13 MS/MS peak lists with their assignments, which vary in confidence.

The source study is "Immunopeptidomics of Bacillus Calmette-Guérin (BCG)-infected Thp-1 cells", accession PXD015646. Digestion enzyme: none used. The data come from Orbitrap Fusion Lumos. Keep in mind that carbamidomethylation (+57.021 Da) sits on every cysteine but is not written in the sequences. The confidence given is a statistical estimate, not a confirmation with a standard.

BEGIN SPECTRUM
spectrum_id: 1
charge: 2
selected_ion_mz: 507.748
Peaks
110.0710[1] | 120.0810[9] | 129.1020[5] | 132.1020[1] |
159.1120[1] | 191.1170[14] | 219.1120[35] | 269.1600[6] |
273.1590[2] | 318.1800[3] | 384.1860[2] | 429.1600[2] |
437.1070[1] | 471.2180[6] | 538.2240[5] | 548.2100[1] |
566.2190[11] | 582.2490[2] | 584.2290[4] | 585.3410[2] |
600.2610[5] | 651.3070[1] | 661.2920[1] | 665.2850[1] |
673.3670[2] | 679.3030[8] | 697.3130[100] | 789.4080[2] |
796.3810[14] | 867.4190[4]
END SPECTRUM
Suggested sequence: FAVPESDHL
ID confidence: 0.99
Calculated monoisotopic mass: 1013.4818 Da
Annotation:
H immonium: 110.0710
F immonium: 120.0810
y1+: 132.1020
a2+: 191.1170
b2+: 219.1120
y2+: 269.1600
b3+: 318.1800
y3+: 384.1860
internal PESD: 429.1600
y4+: 471.2180
internal PESDH: 566.2190
y5-H2O+: 582.2490
y5+: 600.2610
y6-H2O+: 679.3030
y6+: 697.3130
y7+: 796.3810
y8+: 867.4190

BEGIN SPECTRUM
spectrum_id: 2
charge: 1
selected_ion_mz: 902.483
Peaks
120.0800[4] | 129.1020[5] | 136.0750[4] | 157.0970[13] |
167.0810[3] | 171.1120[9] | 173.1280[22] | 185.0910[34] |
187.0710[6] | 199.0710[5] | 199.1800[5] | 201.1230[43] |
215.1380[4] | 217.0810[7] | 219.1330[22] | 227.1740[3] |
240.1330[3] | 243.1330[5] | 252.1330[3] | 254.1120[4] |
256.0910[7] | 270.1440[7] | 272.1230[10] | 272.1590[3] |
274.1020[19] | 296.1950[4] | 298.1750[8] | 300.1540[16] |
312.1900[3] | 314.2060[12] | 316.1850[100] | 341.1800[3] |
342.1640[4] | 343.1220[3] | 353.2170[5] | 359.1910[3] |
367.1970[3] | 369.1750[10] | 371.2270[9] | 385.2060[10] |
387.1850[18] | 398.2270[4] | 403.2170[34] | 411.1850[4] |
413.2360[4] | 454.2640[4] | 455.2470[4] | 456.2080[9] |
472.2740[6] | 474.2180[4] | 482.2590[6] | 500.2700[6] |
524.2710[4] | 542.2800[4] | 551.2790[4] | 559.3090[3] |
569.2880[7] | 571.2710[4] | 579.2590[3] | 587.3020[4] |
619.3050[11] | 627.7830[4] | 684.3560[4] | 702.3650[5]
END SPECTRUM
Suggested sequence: SLLGESPSL
ID confidence: 0.99
Calculated monoisotopic mass: 901.4757 Da
Annotation:
internal SP-CO: 157.0970
internal SP-H2O: 167.0810
internal LG: 171.1120
a2+: 173.1280
internal SP: 185.0910
internal GE: 187.0710
internal ES-H2O: 199.0710
internal LL-CO: 199.1800
b2+: 201.1230
internal ES: 217.0810
y2+: 219.1330
internal LL: 227.1740
internal SPS-H2O: 254.1120
internal GES-H2O: 256.0910
internal SPS: 272.1230
internal GES: 274.1020
y3-H2O+: 298.1750
internal LGE: 300.1540
b3+: 314.2060
y3+: 316.1850
b4-H2O+: 353.2170
b4+: 371.2270
y4-H2O+: 385.2060
internal LGES: 387.1850
y4+: 403.2170
internal LLGE: 413.2360
a5+: 472.2740
b5-H2O+: 482.2590
b5+: 500.2700
a6+: 559.3090
b6-H2O+: 569.2880
y6-H2O+: 571.2710
b6+: 587.3020
b7+: 684.3560
y7+: 702.3650

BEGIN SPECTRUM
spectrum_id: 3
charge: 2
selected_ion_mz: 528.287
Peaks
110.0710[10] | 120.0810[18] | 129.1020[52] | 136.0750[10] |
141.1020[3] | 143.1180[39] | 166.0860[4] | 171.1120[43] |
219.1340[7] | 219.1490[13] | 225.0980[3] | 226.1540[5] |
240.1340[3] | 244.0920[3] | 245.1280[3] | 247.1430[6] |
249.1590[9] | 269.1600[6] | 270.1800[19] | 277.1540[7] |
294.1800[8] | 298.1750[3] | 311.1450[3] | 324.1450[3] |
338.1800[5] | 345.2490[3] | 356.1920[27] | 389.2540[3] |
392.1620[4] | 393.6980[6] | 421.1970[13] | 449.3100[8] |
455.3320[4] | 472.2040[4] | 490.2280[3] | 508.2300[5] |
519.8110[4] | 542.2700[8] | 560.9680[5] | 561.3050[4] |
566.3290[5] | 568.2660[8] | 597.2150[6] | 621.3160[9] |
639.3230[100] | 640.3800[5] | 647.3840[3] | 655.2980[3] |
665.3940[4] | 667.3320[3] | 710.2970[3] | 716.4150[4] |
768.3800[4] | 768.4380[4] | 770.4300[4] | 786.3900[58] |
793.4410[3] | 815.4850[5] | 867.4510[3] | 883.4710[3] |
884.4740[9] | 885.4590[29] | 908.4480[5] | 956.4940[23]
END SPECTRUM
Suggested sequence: VAVFPWHSL
ID confidence: 0.99
Calculated monoisotopic mass: 1054.5600 Da
Annotation:
H immonium: 110.0710
F immonium: 120.0810
a2+: 143.1180
b2+: 171.1120
y2+: 219.1340
internal VF-CO: 219.1490
internal HS: 225.0980
internal FP: 245.1280
internal VF: 247.1430
b3+: 270.1800
internal WH: 324.1450
y3-H2O+: 338.1800
y3+: 356.1920
y6++: 393.6980
internal PWH: 421.1970
internal PWHS: 508.2300
y4+: 542.2700
internal FPWH: 568.2660
y5-H2O+: 621.3160
y5+: 639.3230
y6-H2O+: 768.3800
y6+: 786.3900
y7-H2O+: 867.4510
y7+: 885.4590
y8+: 956.4940

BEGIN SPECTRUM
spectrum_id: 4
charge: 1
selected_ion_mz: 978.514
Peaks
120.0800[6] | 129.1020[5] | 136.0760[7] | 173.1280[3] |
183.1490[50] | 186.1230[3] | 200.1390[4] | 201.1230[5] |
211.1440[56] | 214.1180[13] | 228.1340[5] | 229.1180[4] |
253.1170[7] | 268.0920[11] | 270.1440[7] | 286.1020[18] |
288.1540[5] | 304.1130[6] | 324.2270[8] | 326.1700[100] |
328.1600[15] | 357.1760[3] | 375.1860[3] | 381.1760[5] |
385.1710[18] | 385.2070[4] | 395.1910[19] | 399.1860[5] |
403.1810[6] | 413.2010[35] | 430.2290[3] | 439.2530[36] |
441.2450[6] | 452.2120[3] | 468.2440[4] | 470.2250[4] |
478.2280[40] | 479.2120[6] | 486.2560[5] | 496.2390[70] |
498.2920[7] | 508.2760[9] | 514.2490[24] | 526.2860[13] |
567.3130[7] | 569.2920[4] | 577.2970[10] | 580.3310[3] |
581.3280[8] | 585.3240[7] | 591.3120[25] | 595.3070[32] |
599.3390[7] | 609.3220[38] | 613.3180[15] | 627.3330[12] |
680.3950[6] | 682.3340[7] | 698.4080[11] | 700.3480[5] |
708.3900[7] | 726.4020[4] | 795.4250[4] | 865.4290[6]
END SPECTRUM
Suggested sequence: IPIDSTVSF
ID confidence: 0.99
Calculated monoisotopic mass: 977.5070 Da
Annotation:
F immonium: 120.0800
a2+: 183.1490
b2+: 211.1440
y2+: 253.1170
internal STV-H2O: 270.1440
internal DST-H2O: 286.1020
internal STV: 288.1540
internal DST: 304.1130
b3+: 324.2270
internal PID: 326.1700
internal STVS: 375.1860
internal DSTV: 403.1810
internal PIDS: 413.2010
b4+: 439.2530
a5+: 498.2920
b5-H2O+: 508.2760
internal PIDST: 514.2490
b5+: 526.2860
a6+: 599.3390
b6-H2O+: 609.3220
internal PIDSTV: 613.3180
b6+: 627.3330
a7+: 698.4080
b7-H2O+: 708.3900
b7+: 726.4020
b8-H2O+: 795.4250
y8+: 865.4290

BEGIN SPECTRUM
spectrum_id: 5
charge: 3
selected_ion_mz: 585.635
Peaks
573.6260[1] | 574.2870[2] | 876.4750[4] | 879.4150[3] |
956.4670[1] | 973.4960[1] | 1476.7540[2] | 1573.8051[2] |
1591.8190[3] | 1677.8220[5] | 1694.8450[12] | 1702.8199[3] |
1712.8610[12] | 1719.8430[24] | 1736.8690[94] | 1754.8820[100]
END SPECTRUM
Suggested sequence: RGEHRQDRRERPY
ID confidence: 0.90
Calculated monoisotopic mass: 1753.8833 Da
Annotation:
y6+: 876.4750
b7+: 879.4150
y7-H2O+: 973.4960
b11+: 1476.7540
b12+: 1573.8051
precursor+: 1754.8820

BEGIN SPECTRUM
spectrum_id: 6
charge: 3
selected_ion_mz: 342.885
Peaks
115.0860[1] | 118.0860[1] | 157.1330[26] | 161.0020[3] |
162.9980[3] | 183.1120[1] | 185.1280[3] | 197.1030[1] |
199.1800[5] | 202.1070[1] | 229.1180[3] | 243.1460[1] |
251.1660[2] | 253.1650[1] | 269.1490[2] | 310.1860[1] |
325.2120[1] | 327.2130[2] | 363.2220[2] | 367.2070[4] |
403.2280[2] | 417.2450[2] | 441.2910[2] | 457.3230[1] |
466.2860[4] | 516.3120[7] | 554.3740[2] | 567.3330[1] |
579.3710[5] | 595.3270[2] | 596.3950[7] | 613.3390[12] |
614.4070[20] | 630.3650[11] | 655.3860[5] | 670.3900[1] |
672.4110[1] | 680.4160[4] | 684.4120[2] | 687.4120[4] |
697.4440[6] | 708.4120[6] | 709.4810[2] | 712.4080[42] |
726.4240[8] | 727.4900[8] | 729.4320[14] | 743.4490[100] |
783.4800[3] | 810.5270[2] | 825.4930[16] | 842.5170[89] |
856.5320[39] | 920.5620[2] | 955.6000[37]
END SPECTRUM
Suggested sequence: ALLGRLREV
ID confidence: 0.98
Calculated monoisotopic mass: 1025.6346 Da
Annotation:
y1+: 118.0860
a2+: 157.1330
b2+: 185.1280
y2-H2O+: 229.1180
internal LGR: 327.2130
y3+: 403.2280
y4+: 516.3120
y5-NH3+: 655.3860
y5+: 672.4110
y6-NH3+: 712.4080
y6+: 729.4320
y7-NH3+: 825.4930
y7+: 842.5170
y8+: 955.6000

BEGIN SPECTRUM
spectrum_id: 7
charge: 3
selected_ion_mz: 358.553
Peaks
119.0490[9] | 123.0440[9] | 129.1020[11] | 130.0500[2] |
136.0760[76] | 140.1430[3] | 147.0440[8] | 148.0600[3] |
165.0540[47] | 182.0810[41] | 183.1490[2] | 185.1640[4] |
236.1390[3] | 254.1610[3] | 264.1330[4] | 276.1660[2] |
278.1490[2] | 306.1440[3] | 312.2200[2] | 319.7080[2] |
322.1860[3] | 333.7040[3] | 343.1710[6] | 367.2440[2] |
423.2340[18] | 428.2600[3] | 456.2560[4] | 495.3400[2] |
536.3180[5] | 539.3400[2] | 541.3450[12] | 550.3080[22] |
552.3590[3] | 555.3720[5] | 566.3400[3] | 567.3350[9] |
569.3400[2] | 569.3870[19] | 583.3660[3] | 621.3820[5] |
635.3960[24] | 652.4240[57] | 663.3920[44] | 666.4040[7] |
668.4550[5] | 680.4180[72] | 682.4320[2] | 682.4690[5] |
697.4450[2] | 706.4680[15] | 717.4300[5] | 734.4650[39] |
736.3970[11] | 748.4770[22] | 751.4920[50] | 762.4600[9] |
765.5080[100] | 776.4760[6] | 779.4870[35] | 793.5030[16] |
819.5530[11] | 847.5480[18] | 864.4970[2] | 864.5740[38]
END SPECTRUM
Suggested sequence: LPRKGQLVY
ID confidence: 0.99
Calculated monoisotopic mass: 1072.6393 Da
Annotation:
Y immonium: 136.0760
y1+: 182.0810
a2+: 183.1490
b3+: 367.2440
b4+: 495.3400
b5+: 552.3590
internal PRKGQ: 567.3350
a6+: 652.4240
b6-NH3+: 663.3920
b6+: 680.4180
a7+: 765.5080
b7-NH3+: 776.4760
b7+: 793.5030

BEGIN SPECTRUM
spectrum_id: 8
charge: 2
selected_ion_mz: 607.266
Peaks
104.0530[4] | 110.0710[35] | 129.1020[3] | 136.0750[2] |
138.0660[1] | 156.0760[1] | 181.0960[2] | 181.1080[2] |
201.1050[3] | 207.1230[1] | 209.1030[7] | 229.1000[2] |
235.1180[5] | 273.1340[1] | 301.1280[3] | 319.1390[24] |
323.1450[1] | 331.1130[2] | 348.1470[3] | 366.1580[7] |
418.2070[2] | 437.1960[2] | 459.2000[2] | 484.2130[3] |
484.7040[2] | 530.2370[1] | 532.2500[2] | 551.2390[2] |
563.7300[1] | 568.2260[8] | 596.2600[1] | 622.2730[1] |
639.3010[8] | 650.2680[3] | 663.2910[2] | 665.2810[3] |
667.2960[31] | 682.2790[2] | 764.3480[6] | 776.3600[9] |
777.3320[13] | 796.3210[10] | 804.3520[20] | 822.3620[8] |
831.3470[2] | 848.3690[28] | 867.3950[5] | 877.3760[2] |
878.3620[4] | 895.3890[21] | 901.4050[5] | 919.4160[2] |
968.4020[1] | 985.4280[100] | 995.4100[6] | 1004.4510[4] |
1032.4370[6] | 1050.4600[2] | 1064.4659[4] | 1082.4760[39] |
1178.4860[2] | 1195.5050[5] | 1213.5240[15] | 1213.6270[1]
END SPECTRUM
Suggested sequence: MPHANMNVHY
ID confidence: 0.99
Calculated monoisotopic mass: 1212.5168 Da
Annotation:
M immonium: 104.0530
H immonium: 110.0710
Y immonium: 136.0750
internal HA-CO: 181.1080
a2+: 201.1050
internal PH-CO: 207.1230
internal HA: 209.1030
b2+: 229.1000
internal PH: 235.1180
y2-H2O+: 301.1280
y2+: 319.1390
internal HAN: 323.1450
b3-H2O+: 348.1470
b3+: 366.1580
y3+: 418.2070
b4+: 437.1960
internal NMNV: 459.2000
y8-NH3++: 484.7040
y4+: 532.2500
b5+: 551.2390
y5+: 663.2910
internal PHANMN: 665.2810
b6+: 682.2790
y6+: 777.3320
b7+: 796.3210
y7-NH3+: 831.3470
y7+: 848.3690
a8+: 867.3950
b8-H2O+: 877.3760
b8-NH3+: 878.3620
b8+: 895.3890
y8-NH3+: 968.4020
y8+: 985.4280
y9+: 1082.4760
precursor+: 1213.5240

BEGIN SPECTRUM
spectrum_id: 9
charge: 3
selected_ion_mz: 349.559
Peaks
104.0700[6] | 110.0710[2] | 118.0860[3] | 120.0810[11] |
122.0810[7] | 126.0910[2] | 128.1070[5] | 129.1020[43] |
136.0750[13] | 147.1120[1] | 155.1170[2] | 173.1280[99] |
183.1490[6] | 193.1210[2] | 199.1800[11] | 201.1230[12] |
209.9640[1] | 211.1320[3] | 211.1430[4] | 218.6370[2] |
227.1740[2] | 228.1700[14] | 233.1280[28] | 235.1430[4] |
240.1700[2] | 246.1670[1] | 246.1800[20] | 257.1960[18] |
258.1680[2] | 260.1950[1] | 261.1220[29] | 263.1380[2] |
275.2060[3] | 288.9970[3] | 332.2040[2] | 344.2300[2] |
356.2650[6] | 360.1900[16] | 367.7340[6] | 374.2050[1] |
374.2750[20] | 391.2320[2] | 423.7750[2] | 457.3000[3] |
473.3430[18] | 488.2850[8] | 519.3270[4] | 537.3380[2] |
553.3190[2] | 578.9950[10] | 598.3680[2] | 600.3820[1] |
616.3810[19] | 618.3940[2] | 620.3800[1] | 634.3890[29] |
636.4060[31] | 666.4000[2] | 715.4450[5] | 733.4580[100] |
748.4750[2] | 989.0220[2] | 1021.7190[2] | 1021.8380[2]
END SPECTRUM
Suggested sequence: SLLPYVKKV
ID confidence: 0.99
Calculated monoisotopic mass: 1045.6536 Da
Annotation:
y1+: 118.0860
Y immonium: 136.0750
a2+: 173.1280
internal LP-CO: 183.1490
internal LL-CO: 199.1800
b2+: 201.1230
internal LP: 211.1430
internal LL: 227.1740
y2-H2O+: 228.1700
internal PY-CO: 233.1280
internal YV-CO: 235.1430
y2+: 246.1800
internal KK: 257.1960
internal PY: 261.1220
internal YV: 263.1380
y3-H2O+: 356.2650
internal PYV: 360.1900
internal LPY: 374.2050
y3+: 374.2750
internal YVK: 391.2320
y7++: 423.7750
y4+: 473.3430
internal PYVK: 488.2850
internal YVKK: 519.3270
internal PYVKK: 616.3810
y5+: 636.4060
y6+: 733.4580

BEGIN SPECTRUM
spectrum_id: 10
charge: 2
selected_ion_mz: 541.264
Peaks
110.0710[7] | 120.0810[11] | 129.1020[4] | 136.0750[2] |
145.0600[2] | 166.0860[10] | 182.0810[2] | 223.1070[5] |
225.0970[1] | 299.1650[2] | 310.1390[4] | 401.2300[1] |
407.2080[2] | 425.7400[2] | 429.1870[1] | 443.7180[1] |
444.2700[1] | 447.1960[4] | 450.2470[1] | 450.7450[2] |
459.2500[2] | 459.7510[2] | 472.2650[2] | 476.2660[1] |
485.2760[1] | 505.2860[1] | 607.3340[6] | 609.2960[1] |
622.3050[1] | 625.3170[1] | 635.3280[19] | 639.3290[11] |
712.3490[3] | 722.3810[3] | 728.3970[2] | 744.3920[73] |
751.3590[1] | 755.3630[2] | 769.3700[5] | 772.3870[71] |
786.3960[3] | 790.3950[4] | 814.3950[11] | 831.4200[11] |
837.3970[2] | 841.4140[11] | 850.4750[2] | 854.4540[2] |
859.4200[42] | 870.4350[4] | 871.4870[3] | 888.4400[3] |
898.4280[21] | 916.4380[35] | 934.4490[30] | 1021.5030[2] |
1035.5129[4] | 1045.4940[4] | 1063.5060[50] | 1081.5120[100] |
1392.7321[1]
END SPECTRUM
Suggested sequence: FPRAYHSGF
ID confidence: 0.99
Calculated monoisotopic mass: 1080.5141 Da
Annotation:
H immonium: 110.0710
F immonium: 120.0810
Y immonium: 136.0750
internal SG: 145.0600
y1+: 166.0860
y2+: 223.1070
internal HS: 225.0970
y3+: 310.1390
b3+: 401.2300
y4-H2O+: 429.1870
a4+: 444.2700
y4+: 447.1960
b4+: 472.2650
a5+: 607.3340
internal PRAYH: 625.3170
b5+: 635.3280
internal PRAYHS: 712.3490
a6+: 744.3920
b6-NH3+: 755.3630
b6+: 772.3870
a7+: 831.4200
y7+: 837.3970
b7-H2O+: 841.4140
b7+: 859.4200
a8+: 888.4400
b8-H2O+: 898.4280
b8+: 916.4380
y8+: 934.4490
precursor+: 1081.5120

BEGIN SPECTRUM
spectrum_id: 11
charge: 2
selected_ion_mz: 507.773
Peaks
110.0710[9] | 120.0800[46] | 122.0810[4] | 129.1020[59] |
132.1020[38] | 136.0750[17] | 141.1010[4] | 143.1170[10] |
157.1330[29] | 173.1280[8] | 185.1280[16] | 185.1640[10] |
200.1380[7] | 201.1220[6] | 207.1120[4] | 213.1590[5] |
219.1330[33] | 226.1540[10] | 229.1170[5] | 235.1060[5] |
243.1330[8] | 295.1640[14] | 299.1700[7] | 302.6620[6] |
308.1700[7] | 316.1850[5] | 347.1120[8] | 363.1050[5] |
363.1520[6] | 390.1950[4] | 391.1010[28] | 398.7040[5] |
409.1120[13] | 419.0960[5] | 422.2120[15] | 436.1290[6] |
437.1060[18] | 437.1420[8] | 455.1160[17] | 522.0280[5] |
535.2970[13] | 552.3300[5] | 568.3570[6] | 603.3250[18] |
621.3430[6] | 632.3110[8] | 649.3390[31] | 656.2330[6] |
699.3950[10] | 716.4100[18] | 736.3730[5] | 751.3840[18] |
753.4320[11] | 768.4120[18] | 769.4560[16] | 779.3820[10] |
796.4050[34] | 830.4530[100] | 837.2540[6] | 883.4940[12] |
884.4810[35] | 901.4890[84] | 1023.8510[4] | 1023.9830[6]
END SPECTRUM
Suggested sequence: GLHNINFSL
ID confidence: 0.99
Calculated monoisotopic mass: 1013.5294 Da
Annotation:
H immonium: 110.0710
F immonium: 120.0800
y1+: 132.1020
a2+: 143.1170
y2-H2O+: 201.1220
y2+: 219.1330
b3+: 308.1700
b7-NH3++: 390.1950
b7++: 398.7040
b4+: 422.2120
b5+: 535.2970
a6+: 621.3430
b6-NH3+: 632.3110
b6+: 649.3390
a7+: 768.4120
b7-NH3+: 779.3820
b7+: 796.4050

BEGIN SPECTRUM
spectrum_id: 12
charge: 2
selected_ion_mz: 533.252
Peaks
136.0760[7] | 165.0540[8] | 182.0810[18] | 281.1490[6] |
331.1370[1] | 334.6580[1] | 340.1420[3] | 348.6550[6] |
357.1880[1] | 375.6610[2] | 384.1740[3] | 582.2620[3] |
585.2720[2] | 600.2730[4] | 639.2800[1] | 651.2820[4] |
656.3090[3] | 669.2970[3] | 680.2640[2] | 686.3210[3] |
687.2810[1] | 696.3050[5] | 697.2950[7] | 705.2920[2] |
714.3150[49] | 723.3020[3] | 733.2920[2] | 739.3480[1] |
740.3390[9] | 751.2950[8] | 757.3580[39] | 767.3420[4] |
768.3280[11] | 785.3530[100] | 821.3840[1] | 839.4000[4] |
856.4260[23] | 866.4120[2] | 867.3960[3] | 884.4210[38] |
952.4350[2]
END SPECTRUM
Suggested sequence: EARENNAVY
ID confidence: 0.99
Calculated monoisotopic mass: 1064.4887 Da
Annotation:
Y immonium: 136.0760
y1+: 182.0810
y2+: 281.1490
b6-H2O++: 348.6550
b3+: 357.1880
b7-H2O++: 384.1740
b5-H2O+: 582.2620
b5+: 600.2730
a6+: 686.3210
b6-H2O+: 696.3050
b6-NH3+: 697.2950
b6+: 714.3150
a7+: 757.3580
b7-H2O+: 767.3420
b7-NH3+: 768.3280
b7+: 785.3530
a8+: 856.4260
b8-H2O+: 866.4120
b8-NH3+: 867.3960
b8+: 884.4210

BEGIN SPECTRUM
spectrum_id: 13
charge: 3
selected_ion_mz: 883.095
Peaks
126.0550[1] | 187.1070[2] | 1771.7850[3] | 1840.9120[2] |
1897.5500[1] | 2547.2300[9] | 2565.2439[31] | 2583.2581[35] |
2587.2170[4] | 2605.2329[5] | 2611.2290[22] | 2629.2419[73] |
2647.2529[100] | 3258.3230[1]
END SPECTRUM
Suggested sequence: GFGPGKM[+15.9949]DSRGEHRQDRRERPY
ID confidence: 0.60
Annotation:
b16+: 1771.7850
precursor+: 2647.2529